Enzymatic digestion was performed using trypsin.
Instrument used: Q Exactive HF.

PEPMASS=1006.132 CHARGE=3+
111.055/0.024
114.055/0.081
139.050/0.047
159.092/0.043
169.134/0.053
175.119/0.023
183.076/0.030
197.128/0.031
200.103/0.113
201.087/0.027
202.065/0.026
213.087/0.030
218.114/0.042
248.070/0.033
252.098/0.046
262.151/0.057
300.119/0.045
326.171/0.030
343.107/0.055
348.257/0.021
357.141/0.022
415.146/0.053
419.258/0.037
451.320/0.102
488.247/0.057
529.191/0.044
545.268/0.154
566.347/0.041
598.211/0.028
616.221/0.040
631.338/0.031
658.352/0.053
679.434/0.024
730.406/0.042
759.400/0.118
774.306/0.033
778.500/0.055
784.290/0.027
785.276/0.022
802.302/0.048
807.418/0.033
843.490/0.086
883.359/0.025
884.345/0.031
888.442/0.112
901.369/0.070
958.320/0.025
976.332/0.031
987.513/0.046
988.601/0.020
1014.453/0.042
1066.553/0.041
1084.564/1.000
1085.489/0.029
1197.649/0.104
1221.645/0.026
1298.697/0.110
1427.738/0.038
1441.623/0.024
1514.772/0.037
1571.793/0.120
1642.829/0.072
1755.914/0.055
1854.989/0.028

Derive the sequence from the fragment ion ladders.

A neutral mass of 3015.374 Da follows from the precursor at m/z 1006.132 with charge 3+.

The y ions, taken from the C-terminus, build up from water plus a proton (19.018):
y1 175.119: +156.101 = R
y2 262.151: +87.032 = S
y4 488.247: +226.096 = possibly E + P
y5 545.268: +57.021 = G
y6 658.352: +113.084 = L/I
y7 759.400: +101.048 = T
y8 888.442: +129.042 = E
y9 987.513: +99.071 = V
y10 1084.564: +97.051 = P
y11 1197.649: +113.085 = L/I
y12 1298.697: +101.048 = T
y13 1427.738: +129.041 = E
y14 1514.772: +87.034 = S
y15 1571.793: +57.021 = G
y16 1642.829: +71.036 = A
y17 1755.914: +113.085 = L/I
y18 1854.989: +99.075 = V
Last y ion to whole peptide (MH+): 1161.39 = a stretch of undetermined residues

Take a proton (1.007) as the start and read the b series from the N-terminus:
b1 114.055: +113.048 = A with the terminal +42.01
b2 201.087: +87.032 = S
b? 976.332: +775.245 = a stretch of undetermined residues

From b 976.332, y 1854.989 and the neutral mass: 186.07 = W

Together the steps give (+42.01)-AS[775.245]WVLAGSETLPVETLG[226.096]SR, with each open stretch written as its mass. Read L as L or I.

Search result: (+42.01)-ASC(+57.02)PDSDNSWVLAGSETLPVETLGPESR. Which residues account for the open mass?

C(+57.02)PDSDNS accounts for the 775.245 gap (calc. 775.244).
PE accounts for the 226.096 gap (calc. 226.095).
Total: 3015.377 Da calculated, 3015.374 Da from the precursor.

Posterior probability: 99%
Peaks accounted for: [(114.06, "b1"), (159.09, "imm W"), (169.13, "internal PV-CO"), (175.12, "y1"), (183.08, "b2-H2O"), (197.13, "internal PV"), (201.09, "b2"), (213.09, "internal PD"), (248.07, "internal SC(+57.02)"), (262.15, "y2"), (300.12, "internal PDS"), (326.17, "internal PVE"), (343.11, "b3-H2O"), (415.15, "internal PDSD"), (488.25, "y4"), (529.19, "internal PDSDN"), (545.27, "y5"), (616.22, "internal PDSDNS"), (658.35, "y6"), (759.40, "y7"), (888.44, "y8"), (958.32, "b9-H2O"), (976.33, "b9"), (987.51, "y9"), (1066.55, "y10-H2O"), (1084.56, "y10"), (1197.65, "y11"), (1298.70, "y12"), (1427.74, "y13"), (1514.77, "y14"), (1571.79, "y15"), (1642.83, "y16"), (1755.91, "y17"), (1854.99, "y18")]